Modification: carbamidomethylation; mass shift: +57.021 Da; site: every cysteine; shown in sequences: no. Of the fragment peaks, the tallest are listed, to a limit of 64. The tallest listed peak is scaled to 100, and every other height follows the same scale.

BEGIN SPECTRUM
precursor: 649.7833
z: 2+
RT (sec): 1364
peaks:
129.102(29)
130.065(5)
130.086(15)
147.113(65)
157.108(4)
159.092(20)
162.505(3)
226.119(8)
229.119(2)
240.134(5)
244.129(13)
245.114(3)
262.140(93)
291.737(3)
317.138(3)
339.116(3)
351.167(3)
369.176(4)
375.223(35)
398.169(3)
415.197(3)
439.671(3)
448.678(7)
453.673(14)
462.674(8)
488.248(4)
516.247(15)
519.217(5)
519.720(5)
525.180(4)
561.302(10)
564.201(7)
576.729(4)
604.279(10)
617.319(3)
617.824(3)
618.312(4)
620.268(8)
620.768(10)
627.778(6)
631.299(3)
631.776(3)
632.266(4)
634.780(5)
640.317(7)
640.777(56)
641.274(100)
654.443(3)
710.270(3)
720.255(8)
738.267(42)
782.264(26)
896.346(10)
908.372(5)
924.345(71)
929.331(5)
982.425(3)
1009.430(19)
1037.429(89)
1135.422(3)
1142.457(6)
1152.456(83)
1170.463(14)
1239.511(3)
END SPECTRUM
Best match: RCSCSSWLDK - very strong, 99%
Mods: only the fixed ones | Molecular formula: C52H83N17O18S2 | Calculated mass: 1297.5543 Da | Error: -1.8 ppm | Intensity explained: 81% | Order not shown by the fragments: S3-C4
Explained peaks: 129.10 y1-H2O, 130.09 y1-NH3, 147.11 y1, 159.09 imm W, 229.12 internal-LD, 244.13 y2-H2O, 245.11 y2-NH3, 262.14 y2, 317.14 b2, 375.22 y3, 415.20 internal-WLD, 453.67 b7-H2O 2+, 462.67 b7 2+, 519.22 b8 2+, 519.72 b8 2+ 13C, 561.30 y4, 564.20 b4, 576.73 b9 2+, 640.78 precursor-H2O 2+, 641.27 precursor-NH3 2+, 710.27 a6, 720.26 b6-H2O, 738.27 b6, 896.35 a7, 924.35 b7, 982.43 y8, 1009.43 a8, 1037.43 b8, 1135.42 b9-NH3, 1142.46 y9, 1152.46 b9

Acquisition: Recorded for this sample: run type: standard. Fragment ions were generated by HCD. No biological sample was used; the peptides were synthesised.